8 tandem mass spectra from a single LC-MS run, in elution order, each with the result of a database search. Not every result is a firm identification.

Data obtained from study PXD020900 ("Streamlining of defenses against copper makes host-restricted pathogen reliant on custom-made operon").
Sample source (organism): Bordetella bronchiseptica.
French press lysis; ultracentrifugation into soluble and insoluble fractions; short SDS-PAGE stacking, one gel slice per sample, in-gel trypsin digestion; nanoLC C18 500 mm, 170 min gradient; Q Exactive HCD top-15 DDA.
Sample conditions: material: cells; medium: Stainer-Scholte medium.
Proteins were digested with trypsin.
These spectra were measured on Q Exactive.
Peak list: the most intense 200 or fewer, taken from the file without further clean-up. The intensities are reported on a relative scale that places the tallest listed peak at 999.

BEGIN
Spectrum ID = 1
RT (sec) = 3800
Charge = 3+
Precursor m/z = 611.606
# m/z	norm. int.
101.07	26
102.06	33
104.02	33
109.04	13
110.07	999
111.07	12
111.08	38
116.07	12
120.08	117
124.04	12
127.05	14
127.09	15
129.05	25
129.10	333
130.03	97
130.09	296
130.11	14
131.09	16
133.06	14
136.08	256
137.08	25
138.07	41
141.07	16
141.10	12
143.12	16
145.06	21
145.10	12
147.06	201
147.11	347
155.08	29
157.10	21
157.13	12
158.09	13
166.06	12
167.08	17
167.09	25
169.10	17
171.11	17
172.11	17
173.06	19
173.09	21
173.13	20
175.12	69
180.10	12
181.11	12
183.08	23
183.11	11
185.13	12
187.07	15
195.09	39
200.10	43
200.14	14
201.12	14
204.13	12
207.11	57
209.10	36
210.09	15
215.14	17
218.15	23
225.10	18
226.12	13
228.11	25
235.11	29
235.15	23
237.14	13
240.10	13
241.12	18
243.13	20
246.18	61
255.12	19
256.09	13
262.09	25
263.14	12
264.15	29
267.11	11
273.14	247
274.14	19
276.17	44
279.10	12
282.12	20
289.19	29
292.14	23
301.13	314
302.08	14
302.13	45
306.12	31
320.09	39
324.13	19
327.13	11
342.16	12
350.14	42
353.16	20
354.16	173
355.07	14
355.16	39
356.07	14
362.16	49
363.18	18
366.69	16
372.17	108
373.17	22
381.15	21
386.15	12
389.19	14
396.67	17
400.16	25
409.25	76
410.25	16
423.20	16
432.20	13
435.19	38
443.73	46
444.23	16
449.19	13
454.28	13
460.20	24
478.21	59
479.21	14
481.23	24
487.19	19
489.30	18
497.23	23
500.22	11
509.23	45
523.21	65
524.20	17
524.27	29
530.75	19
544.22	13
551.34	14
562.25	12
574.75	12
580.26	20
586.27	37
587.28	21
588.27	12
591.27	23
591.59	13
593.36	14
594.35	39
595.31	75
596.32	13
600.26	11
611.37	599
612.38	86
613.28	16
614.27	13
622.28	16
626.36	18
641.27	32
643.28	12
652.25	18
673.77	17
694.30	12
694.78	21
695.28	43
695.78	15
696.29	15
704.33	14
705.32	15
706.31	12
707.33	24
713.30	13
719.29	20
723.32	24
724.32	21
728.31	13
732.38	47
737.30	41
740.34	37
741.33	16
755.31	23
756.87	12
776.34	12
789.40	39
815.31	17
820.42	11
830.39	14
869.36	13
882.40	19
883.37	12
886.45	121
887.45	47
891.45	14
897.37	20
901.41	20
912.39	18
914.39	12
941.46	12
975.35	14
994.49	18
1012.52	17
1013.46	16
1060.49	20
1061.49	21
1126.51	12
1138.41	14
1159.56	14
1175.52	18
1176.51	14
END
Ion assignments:
mz,ion
147.11,y1
218.15,y2
289.19,y3
145.10,y3^2
489.30,y5
626.36,y6
941.46,y9
1012.52,y10
173.06,b2
320.09,b3
129.10,y1-18
130.09,y1-17
200.14,y2-18
201.12,y2-17
994.49,y10-18
256.09,b3-64
302.08,b3-18
755.31,b8-64
145.06,a2
282.12,internal SGH
324.13,internal ADH
342.16,internal GHF
353.16,internal ASGH
102.06,immonium E
110.07,immonium H
120.08,immonium F
111.08,immonium H+i
130.11,y1-18+i
131.09,y1-17+i
Interpretation: DGM(ox)ASGHFAEADHSIAAK isolated at M+2
Reliability: favoured

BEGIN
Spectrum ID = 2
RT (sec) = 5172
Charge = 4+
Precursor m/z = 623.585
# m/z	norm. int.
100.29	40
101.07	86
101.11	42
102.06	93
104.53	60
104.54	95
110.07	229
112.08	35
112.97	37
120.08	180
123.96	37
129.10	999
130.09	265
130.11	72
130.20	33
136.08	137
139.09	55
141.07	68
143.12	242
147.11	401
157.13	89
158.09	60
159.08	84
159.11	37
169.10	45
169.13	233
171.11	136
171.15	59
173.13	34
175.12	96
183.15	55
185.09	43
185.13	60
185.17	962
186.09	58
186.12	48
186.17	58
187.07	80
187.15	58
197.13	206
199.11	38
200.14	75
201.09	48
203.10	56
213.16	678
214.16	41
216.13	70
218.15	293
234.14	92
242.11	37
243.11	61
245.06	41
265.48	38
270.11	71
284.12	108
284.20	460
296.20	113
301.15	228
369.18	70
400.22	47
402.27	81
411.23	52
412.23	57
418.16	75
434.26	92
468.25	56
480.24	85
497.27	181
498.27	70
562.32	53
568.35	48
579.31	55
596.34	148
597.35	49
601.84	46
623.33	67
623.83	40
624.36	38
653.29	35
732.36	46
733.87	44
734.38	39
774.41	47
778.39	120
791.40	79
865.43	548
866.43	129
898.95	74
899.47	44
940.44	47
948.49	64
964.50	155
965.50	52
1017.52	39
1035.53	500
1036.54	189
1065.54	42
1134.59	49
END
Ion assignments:
mz,ion
147.11,y1
234.14,y2
434.26,y4
562.32,y5
778.39,y7
865.43,y8
964.50,y9
1035.53,y10
1134.59,y11
186.09,b2
129.10,y1-18
130.09,y1-17
216.13,y2-18
1017.52,y10-18
158.09,a2
284.20,internal LVA
101.07,immonium Q
101.11,immonium K
102.06,immonium E
130.11,y1-18+i
866.43,y8+i
965.50,y9+i
1036.54,y10+i
Interpretation: NAATWGLMITGKLVAVSSEQSLSK
Reliability: probable
Mods: none

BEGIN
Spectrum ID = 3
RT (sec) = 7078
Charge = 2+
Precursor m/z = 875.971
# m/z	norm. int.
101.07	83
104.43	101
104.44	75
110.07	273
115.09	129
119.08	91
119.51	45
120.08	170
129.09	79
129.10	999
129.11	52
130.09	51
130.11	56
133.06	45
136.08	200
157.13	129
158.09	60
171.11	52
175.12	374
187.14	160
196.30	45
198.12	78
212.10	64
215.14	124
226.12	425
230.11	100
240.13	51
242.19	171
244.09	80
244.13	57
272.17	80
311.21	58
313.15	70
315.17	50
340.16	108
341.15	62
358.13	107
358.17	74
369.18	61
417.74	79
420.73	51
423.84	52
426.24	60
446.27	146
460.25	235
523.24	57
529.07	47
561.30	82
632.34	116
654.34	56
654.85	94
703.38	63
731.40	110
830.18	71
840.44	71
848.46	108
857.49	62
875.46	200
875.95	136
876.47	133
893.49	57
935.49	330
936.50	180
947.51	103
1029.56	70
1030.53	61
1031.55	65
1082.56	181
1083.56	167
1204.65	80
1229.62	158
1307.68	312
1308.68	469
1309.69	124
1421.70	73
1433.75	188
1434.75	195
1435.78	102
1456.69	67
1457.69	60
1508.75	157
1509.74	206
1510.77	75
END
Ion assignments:
mz,ion
175.12,y1
460.25,y4
561.30,y5
632.34,y6
731.40,y7
935.49,y9
1082.56,y10
1307.68,y12
654.34,y12^2
1421.70,y13
1508.75,y14
242.19,b2
158.09,y1-17
311.21,b3-18
426.24,b4-17
875.46,p^2
340.16,internal NPQ
101.07,immonium Q
120.08,immonium F
129.11,immonium R
936.50,y9+i
1083.56,y10+i
1308.68,y12+i
1309.69,y12+2i
1509.74,y14+i
Interpretation: IKSNPQFGFVATPSTR isolated at M+1
Reliability: secure
Mods: none

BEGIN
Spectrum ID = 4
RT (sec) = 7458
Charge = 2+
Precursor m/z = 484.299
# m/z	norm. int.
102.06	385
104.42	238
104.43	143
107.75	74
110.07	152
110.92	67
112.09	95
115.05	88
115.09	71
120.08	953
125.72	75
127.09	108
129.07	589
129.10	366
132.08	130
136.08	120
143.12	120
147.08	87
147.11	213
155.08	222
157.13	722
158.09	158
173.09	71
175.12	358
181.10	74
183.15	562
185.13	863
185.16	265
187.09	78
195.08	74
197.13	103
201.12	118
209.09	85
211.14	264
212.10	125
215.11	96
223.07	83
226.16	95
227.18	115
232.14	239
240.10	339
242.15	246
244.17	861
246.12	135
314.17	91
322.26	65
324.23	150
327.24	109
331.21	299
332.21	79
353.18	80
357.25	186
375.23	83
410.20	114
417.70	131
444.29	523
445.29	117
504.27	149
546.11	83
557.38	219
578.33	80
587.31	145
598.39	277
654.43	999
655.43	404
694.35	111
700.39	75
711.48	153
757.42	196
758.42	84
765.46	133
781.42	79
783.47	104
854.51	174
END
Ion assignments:
mz,ion
175.12,y1
232.14,y2
331.21,y3
444.29,y4
557.38,y5
654.43,y6
783.47,y7
854.51,y8
185.13,b2
314.17,b3
158.09,y1-17
215.11,y2-17
765.46,y7-18
157.13,a2
324.23,internal PIL
102.06,immonium E
112.09,immonium R-17
332.21,y3+i
445.29,y4+i
655.43,y6+i
Interpretation: LAEPILVGR
Reliability: secure
Mods: none

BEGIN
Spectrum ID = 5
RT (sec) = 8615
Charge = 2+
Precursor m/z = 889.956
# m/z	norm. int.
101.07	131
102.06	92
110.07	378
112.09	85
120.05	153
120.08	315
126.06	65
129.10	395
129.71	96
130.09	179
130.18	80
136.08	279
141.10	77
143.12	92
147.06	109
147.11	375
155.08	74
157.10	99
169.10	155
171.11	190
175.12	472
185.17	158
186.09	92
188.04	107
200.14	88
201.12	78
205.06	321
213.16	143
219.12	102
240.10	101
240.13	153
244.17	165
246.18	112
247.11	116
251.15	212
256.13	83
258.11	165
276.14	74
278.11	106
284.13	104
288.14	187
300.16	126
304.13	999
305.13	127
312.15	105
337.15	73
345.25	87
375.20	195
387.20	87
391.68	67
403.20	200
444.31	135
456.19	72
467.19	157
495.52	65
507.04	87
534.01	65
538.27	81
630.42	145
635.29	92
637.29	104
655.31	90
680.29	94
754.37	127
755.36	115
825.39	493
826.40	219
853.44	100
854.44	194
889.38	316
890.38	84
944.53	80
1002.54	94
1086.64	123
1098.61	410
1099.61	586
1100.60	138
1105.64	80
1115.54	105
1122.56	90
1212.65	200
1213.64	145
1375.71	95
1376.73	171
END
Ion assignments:
mz,ion
147.11,y1
246.18,y2
345.25,y3
444.31,y4
630.42,y6
944.53,y9
1098.61,y11
1212.65,y12
1375.71,y13
157.10,b2
304.13,b3
403.20,b4
680.29,b6
130.09,y1-17
240.13,b3-64
129.10,a2
276.14,a3
375.20,a4
240.10,internal GEA-18
258.11,internal GEA
284.13,internal PGE
102.06,immonium E
136.08,immonium Y
305.13,b3+i
1099.61,y11+i
1213.64,y12+i
Interpretation: VGM(ox)VYNPGEANSVVVVK isolated at M+1
Reliability: probable
Mods: oxidation on M3

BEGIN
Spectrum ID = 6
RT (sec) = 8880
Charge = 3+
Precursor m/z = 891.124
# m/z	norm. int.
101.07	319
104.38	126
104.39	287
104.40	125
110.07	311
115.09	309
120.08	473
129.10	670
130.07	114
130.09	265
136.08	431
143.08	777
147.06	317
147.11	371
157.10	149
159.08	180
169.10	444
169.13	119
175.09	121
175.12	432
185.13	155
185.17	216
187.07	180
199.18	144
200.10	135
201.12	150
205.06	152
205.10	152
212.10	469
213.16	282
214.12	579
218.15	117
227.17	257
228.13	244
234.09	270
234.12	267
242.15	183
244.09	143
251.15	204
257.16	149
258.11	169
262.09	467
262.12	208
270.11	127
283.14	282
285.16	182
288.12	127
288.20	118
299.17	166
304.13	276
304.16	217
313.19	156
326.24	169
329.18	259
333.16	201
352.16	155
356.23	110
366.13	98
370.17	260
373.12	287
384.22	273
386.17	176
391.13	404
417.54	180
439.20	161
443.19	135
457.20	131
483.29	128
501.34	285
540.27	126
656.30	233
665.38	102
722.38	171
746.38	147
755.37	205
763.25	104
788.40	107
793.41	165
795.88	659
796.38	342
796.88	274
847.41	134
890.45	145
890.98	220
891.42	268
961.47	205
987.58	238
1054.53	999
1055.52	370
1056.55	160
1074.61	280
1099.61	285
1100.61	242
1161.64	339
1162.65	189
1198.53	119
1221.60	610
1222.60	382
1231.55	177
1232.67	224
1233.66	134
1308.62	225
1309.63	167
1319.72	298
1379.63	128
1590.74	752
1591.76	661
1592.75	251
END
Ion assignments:
mz,ion
175.12,y1
304.16,y2
746.38,y6
961.47,y8
1221.60,y10
1308.62,y11
1590.74,y14
795.88,y14^2
143.08,b2
214.12,b3
285.16,b4
457.20,b6
656.30,b8
755.37,b9
439.20,b6-18
115.09,a2
257.16,a4
244.09,internal ADG
258.11,internal AAD
283.14,internal PNA
299.17,internal AQV
326.24,internal VLL
370.17,internal PNAS
101.07,immonium Q
136.08,immonium Y
796.38,y14^2+i
796.88,y14^2+2i
1222.60,y10+i
1309.63,y11+i
Interpretation: AAAADGAQVLLVPNASPYNTGKQEER isolated at M+1
Reliability: secure
Mods: none

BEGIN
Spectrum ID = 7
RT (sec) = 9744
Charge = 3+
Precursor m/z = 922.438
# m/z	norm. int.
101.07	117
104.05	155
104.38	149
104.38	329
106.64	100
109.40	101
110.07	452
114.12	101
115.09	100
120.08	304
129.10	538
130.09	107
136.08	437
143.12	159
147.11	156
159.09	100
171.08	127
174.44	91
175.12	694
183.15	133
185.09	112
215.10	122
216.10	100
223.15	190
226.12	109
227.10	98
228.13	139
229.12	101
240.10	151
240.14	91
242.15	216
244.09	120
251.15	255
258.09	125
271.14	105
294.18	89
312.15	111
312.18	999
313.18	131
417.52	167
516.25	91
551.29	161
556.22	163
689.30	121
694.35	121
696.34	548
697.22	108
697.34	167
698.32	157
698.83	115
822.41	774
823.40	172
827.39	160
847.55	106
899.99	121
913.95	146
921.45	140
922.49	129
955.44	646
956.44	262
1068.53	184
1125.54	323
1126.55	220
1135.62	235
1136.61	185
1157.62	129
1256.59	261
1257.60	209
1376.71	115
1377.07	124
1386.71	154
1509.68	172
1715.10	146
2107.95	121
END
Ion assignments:
mz,ion
175.12,y1
312.18,y2
696.34,y6
827.39,y7
955.44,y9
1068.53,y10
1125.54,y11
1256.59,y12
251.15,b2
694.35,b6
822.41,b8
698.32,b13^2
223.15,a2
215.10,internal VD
216.10,internal TN
226.12,internal GAP
228.13,internal GLG
242.15,internal LGA
244.09,internal DQ
258.09,internal PC(cam)
101.07,immonium Q
104.05,immonium M
110.07,immonium H
313.18,y2+i
697.34,y6+i
956.44,y9+i
1126.55,y11+i
1257.60,y12+i
Interpretation: HLVDQTGAPC(cam)TNTLMGLGAMPATDHR isolated at M+1
Reliability: probable
Mods: carbamidomethylation on C10

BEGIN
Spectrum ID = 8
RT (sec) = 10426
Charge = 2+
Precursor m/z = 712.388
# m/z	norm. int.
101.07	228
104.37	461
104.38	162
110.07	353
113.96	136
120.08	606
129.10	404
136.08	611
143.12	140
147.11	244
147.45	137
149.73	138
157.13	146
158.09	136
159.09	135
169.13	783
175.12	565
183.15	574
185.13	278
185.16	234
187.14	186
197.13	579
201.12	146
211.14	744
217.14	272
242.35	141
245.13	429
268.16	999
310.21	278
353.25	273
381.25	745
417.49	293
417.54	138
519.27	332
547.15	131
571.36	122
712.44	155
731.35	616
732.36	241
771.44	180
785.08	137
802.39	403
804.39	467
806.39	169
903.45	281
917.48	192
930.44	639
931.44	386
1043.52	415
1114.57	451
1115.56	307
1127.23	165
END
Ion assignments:
mz,ion
175.12,y1
519.27,y4
731.35,y6
802.39,y7
930.44,y8
1043.52,y9
1114.57,y10
211.14,b2
310.21,b3
381.25,b4
158.09,y1-17
183.15,a2
353.25,a4
268.16,internal PVA
101.07,immonium Q
931.44,y8+i
Interpretation: LPVAIQAPDLC(pam)GR
Reliability: favoured